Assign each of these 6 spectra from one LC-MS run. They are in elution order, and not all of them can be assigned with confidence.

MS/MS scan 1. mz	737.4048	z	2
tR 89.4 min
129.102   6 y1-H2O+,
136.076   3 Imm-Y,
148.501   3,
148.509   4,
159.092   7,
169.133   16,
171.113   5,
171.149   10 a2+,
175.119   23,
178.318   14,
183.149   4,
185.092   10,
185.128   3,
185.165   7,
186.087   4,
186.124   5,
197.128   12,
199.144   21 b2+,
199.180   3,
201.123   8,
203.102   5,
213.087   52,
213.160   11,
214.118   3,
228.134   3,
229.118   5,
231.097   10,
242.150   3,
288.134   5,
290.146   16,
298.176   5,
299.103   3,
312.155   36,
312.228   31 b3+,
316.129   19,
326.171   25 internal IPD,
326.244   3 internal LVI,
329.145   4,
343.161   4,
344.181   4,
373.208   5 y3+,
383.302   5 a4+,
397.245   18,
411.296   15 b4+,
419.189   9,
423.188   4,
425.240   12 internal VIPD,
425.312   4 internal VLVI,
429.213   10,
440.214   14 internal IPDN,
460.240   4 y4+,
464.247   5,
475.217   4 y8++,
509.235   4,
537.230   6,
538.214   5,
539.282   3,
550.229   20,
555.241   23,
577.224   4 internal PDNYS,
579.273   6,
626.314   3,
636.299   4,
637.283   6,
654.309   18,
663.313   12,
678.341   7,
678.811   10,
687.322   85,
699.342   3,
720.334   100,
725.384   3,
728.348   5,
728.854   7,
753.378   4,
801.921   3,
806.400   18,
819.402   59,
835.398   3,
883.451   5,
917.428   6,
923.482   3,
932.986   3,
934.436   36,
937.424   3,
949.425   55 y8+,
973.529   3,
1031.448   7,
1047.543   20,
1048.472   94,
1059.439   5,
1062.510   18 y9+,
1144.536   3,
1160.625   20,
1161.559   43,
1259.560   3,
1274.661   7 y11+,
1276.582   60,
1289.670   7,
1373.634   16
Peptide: VVLVIPDNYSPEK with an M+1 precursor 70%; other 30%

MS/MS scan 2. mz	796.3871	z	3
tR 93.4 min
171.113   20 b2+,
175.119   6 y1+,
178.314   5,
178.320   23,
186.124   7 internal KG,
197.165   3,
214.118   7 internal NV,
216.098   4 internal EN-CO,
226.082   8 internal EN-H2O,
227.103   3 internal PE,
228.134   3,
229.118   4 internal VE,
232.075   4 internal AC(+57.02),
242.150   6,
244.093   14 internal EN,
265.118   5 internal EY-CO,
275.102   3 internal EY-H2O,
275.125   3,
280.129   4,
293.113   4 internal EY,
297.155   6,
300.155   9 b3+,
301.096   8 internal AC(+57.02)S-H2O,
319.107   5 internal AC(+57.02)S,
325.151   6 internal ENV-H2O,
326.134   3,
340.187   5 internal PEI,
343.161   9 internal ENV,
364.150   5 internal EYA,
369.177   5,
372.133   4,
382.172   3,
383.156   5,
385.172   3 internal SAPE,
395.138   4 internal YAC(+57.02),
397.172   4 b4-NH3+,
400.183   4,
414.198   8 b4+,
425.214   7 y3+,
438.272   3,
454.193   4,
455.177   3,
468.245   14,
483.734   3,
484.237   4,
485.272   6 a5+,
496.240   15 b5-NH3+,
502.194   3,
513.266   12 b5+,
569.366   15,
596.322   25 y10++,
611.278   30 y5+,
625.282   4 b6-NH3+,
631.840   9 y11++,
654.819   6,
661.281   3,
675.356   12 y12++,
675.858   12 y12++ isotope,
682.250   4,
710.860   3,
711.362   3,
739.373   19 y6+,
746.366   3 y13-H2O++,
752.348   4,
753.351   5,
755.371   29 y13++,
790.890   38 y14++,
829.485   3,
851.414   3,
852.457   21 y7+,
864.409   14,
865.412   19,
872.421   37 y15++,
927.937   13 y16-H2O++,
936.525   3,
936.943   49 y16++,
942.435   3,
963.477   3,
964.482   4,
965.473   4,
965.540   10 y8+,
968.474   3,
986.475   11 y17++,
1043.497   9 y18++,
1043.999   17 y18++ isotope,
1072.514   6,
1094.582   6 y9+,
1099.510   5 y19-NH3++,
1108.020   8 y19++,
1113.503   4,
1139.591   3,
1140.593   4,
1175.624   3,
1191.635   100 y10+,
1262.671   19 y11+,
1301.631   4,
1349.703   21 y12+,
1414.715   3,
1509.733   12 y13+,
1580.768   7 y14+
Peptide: GIENVEYAC(+57.02)SAPEILKGEYSR with an M+2 precursor 99%

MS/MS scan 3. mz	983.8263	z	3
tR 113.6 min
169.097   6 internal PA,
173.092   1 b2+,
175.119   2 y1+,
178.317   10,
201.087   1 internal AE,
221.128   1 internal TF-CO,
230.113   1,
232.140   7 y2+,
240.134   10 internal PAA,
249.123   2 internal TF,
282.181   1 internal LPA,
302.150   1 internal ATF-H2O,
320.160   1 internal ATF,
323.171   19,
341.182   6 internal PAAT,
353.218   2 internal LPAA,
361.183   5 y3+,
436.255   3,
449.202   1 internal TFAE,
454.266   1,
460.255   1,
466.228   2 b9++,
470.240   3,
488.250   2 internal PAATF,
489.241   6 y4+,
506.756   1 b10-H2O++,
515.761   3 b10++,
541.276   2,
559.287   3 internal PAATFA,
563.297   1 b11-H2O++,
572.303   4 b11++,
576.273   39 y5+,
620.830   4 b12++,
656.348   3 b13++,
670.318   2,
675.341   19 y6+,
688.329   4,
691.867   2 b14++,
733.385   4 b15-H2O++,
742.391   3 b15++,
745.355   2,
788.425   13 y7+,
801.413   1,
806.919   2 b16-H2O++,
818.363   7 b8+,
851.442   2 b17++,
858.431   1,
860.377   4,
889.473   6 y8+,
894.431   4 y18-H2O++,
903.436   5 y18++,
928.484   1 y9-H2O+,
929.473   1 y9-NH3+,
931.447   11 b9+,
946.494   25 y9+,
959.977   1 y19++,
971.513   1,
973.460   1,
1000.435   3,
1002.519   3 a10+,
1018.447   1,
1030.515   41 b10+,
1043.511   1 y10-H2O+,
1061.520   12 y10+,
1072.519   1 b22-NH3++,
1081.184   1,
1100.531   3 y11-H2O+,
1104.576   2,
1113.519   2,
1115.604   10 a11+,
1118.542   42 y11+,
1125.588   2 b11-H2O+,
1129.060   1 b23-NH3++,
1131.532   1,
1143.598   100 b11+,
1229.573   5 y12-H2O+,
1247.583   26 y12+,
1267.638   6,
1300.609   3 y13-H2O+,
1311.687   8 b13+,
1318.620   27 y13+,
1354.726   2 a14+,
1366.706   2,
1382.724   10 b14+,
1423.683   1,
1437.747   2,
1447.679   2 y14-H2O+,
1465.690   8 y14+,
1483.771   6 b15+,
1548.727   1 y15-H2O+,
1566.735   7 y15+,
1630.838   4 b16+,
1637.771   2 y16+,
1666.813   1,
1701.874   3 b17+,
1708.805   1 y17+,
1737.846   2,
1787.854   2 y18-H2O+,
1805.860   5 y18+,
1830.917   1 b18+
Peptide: TATSDRADLVLPAATFAEGDGTLVSQEGR with an M+1 precursor 99%

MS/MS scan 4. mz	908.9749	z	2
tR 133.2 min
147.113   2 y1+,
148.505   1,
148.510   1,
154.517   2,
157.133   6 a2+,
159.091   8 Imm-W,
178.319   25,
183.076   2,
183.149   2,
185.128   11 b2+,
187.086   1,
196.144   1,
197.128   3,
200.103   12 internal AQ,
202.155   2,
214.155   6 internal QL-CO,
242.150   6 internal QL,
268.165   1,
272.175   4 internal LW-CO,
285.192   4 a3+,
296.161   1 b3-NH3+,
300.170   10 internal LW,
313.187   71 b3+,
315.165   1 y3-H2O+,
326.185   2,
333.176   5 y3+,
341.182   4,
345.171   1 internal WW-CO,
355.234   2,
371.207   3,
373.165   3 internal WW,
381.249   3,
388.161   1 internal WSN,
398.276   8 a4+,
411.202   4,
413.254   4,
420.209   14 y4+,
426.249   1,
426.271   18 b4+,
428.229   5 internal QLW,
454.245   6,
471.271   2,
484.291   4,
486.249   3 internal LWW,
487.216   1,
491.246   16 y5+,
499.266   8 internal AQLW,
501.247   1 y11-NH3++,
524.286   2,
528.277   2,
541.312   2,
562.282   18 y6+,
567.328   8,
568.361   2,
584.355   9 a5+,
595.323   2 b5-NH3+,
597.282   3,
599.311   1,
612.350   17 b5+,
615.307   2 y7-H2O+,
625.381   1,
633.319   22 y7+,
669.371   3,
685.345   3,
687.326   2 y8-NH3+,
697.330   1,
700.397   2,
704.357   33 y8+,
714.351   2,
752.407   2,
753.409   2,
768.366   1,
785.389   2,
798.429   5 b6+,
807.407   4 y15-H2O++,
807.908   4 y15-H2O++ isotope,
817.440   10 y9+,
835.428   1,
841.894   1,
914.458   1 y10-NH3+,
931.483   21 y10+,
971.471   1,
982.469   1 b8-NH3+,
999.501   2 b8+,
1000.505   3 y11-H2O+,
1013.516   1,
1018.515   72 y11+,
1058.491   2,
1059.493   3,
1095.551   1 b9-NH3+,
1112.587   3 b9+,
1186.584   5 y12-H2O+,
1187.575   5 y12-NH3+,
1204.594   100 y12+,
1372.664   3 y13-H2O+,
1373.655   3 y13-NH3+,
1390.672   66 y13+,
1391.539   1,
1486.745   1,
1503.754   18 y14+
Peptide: LAQLWWSNIAAAASGEK with an M+1 precursor 99%

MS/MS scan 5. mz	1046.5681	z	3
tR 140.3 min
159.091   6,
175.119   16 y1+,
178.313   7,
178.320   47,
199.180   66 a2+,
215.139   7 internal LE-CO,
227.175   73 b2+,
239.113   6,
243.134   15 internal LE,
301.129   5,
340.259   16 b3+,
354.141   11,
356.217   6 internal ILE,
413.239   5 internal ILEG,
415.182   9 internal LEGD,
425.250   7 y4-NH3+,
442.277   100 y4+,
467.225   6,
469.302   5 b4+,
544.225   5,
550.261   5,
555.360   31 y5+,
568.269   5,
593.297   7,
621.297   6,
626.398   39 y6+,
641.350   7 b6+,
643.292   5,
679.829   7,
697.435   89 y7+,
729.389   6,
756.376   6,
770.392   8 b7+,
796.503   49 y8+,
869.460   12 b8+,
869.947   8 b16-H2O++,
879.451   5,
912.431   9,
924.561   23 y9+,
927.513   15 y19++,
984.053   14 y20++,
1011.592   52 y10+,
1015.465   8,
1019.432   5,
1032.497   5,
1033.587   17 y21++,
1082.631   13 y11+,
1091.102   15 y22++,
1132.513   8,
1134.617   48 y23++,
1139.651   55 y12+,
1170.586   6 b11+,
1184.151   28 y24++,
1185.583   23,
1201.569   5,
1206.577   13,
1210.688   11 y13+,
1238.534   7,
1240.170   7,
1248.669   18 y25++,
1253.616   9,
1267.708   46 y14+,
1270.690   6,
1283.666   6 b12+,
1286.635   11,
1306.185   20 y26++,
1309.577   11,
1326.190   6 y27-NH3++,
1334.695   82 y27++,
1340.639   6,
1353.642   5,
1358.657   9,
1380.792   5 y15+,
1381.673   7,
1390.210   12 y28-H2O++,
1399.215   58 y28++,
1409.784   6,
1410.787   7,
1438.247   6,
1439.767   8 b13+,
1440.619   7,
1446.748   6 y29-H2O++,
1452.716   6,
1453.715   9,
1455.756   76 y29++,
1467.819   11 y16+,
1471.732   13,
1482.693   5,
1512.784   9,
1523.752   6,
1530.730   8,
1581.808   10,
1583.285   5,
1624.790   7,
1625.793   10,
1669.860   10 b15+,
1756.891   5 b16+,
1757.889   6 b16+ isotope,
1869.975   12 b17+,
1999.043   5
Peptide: IILEGDEVSDVIRTESIGAGASQVAALPAVR with an M+1 precursor 99%

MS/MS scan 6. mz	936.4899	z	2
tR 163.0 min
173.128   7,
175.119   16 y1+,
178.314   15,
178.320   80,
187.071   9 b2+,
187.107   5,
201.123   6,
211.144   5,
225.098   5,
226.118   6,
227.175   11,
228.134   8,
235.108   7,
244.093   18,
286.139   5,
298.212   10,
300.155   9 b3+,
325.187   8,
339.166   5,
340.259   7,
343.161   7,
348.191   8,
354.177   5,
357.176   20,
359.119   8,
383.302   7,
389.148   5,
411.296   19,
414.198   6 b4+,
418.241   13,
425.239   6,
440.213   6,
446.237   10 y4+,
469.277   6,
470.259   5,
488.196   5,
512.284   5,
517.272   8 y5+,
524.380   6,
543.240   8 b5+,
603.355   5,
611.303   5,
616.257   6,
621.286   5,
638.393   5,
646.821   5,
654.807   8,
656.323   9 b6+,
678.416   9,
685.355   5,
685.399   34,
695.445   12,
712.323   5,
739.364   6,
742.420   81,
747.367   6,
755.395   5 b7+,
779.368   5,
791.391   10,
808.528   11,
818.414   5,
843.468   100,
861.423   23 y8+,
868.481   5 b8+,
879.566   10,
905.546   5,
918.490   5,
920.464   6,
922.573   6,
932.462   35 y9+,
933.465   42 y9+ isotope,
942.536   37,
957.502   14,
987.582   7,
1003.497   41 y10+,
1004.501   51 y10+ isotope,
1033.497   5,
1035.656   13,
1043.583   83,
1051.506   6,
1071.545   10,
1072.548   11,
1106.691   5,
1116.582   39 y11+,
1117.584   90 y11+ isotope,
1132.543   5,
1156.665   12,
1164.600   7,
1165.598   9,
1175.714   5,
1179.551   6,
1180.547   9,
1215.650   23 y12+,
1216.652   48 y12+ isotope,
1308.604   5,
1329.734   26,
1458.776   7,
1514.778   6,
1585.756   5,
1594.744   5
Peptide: GELNELVLAAAC(+57.02)IAGVDR with an M+1 precursor 45%; GEINELVLAAAC(+57.02)IAGVDR with an M+1 precursor 45%

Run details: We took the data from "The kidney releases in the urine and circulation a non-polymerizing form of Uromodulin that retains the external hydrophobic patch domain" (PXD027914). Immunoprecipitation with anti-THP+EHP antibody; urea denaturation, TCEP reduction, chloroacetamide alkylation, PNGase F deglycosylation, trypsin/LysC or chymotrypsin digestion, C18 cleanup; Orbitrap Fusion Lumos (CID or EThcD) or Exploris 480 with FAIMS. Experimental condition: organism: Homo sapiens; method: Orbitrap Fusion Lumos, trypsin digest, EThcD. Proteolytic enzyme: trypsin. Fragmentation method: HCD.